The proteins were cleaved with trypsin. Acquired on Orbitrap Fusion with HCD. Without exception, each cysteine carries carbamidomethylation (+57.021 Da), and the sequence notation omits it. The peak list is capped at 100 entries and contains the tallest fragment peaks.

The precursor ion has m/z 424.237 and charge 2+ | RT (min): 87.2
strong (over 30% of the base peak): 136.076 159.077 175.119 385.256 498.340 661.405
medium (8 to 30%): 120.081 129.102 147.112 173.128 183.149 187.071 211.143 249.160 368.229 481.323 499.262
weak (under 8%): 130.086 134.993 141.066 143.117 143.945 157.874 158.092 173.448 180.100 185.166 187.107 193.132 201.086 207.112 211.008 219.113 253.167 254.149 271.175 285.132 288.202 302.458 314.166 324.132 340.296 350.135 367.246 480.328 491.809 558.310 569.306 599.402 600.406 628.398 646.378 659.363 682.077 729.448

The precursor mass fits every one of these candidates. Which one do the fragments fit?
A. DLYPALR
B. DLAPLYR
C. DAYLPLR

DAYLPLR (C).

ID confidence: confident
Ions assigned: 136.076: Imm-Y | 158.092: y1-NH3 | 159.077: a2 | 175.119: y1 | 183.149: internal LP-CO | 187.071: b2 | 211.143: internal LP | 271.175: y2-NH3 | 288.202: y2 | 350.135: b3 | 367.246: y3-H2O | 368.229: y3-NH3 | 385.256: y3 | 480.328: y4-H2O | 498.340: y4 | 661.405: y5